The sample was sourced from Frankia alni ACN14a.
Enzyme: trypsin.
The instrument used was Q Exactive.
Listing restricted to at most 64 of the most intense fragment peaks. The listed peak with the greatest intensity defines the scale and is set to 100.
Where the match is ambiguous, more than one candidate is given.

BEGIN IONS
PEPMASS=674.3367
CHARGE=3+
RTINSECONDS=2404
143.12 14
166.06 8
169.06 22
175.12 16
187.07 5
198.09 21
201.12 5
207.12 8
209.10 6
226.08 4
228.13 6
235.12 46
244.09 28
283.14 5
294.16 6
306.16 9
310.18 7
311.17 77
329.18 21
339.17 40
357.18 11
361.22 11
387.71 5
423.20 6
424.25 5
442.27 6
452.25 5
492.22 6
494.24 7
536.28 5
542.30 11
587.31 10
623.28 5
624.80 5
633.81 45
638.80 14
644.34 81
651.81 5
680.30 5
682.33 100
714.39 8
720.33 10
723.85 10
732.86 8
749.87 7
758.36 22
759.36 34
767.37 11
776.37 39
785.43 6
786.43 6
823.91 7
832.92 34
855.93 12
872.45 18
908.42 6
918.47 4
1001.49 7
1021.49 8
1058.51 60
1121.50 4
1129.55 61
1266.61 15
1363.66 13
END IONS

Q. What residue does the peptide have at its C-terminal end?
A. Residue: arginine (R).

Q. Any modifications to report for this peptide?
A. Modifications to report: none.

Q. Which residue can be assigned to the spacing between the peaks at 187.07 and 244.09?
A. Observed difference: 57.02. Matching residue: glycine (G). Residue mass: 57.02.

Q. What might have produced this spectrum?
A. EGGLLSTPHAGELDGPESVR, probability 0.99

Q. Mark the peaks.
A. 169.06 (b2-H2O), 175.12 (y1), 187.07 (b2), 201.12 (LS internal), 207.12 (PH-CO internal), 209.10 (HA internal), 226.08 (b3-H2O), 228.13 (GGL internal), 235.12 (PH internal), 244.09 (b3), 294.16 (y5^2+), 306.16 (PHA internal), 329.18 (a4), 339.17 (b4-H2O), 357.18 (b4), 361.22 (y3), 423.20 (STPH internal), 452.25 (b5-H2O), 492.22 (PHAGE internal), 587.31 (y5), 624.80 (y12-H2O^2+), 633.81 (y12^2+), 644.34 (y6), 682.33 (y13^2+), 723.85 (y14-H2O^2+), 732.86 (y14^2+), 759.36 (y7), 767.37 (y15-H2O^2+), 776.37 (y15^2+), 823.91 (y16-H2O^2+), 832.92 (y16^2+), 872.45 (y8), 1001.49 (y9), 1058.51 (y10), 1129.55 (y11), 1266.61 (y12), 1363.66 (y13)